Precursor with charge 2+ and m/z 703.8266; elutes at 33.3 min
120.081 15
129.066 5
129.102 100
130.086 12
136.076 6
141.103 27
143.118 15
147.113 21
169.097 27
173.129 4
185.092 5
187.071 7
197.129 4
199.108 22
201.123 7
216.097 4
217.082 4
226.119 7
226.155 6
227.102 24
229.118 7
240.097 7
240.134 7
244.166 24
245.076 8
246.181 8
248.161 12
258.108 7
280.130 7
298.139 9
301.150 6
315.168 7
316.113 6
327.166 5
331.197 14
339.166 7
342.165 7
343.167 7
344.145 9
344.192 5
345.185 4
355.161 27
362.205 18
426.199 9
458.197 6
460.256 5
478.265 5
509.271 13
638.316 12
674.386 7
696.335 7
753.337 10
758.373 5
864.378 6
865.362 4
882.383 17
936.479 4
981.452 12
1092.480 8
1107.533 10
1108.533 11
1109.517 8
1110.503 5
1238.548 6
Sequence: APEQVEDEFNTK
Certainty: 99%
Modified residues: none
Elemental formula: C60H91N15O24
Error: +1.8 ppm
Share of listed intensity explained: 55%
Bond coverage: 10 of 11
Neutral mass: 1405.639 Da
Cleavage: one end was not made by the enzyme
Stretches of unproven order: A1-P2
Peaks accounted for: F immonium 120.081, y1-H2O 129.102, y1-NH3 130.086, a2 141.103, y1 147.113, b2 169.097, y2 248.161, b3-H2O 280.130, b3 298.139, VED internal 344.145, y3-H2O 344.192, PEQ internal 355.161, y3 362.205, b4 426.199, y4 509.271, y5 638.316, y6 753.337, y7-H2O 864.378, y7-NH3 865.362, y7 882.383, y8 981.452, y9-NH3 1092.480, y9 1109.517, y10 1238.548

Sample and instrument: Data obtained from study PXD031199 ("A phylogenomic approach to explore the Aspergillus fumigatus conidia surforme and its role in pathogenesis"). Proteolysis was carried out with trypsin. The instrument used was Q Exactive HF.